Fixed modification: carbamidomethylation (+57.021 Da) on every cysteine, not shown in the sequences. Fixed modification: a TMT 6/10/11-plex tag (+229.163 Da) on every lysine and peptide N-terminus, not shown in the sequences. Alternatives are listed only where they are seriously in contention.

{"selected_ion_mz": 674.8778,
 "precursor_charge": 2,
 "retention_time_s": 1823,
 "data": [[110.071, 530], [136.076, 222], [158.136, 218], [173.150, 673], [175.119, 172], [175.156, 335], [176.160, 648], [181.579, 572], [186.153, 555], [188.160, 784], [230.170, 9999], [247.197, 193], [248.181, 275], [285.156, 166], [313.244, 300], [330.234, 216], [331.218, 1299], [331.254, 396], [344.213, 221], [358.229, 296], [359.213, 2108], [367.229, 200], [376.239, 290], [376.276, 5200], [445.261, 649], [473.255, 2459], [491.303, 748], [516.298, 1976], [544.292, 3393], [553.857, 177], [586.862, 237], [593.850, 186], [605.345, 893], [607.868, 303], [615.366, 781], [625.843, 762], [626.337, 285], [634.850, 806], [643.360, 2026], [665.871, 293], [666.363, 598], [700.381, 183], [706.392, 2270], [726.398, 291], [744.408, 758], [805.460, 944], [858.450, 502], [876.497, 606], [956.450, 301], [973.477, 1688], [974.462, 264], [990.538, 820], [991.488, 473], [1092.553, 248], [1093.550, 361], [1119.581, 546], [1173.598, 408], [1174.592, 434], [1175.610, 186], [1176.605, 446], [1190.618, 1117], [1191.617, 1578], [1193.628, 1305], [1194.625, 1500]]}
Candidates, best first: {"ENAVTNDK": 0.99}
Modified residues: only the fixed ones
Chemical formula: C51[13C]8H99N13[15N]2O20
Matched intensity: 69%
Cleavages seen: 7 of 7
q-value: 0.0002
Protein's organism: Plasmodium falciparum
Order not shown by the fragments: none
Peak assignments:
376.28: y1+
491.30: y2+
605.35: y3+
706.39: y4+
805.46: y5+
876.50: y6+
990.54: y7+
359.21: b1+
473.26: b2+
544.29: b3+
643.36: b4+
744.41: b5+
858.45: b6+
973.48: b7+
626.34: b4-NH3+
726.40: b5-H2O+
956.45: b7-NH3+
331.22: a1+
445.26: a2+
516.30: a3+
615.37: a4+
665.87: p-H2O++
666.36: p-NH3++
285.16: internal NAV
230.17: intact tag

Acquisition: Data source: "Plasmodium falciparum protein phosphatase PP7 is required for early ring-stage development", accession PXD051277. Sample organism: Plasmodium falciparum 3D7. Sample details: strain: 3D7 DiCre PP7-HA:loxP; material: schizonts (saponin-lysed parasite pellet); medium: RPMI 1640 with Albumax II in human erythrocytes; extract: SMOAC phosphopeptide enrichment, basic reversed-phase fractionation; tmt channels: vehicle (DMSO) vs rapamycin-induced PP7 disruption, 5 each; fraction: fraction 4. Digested with trypsin. Tandem mass spectra were obtained on Orbitrap Eclipse by means of HCD fragmentation.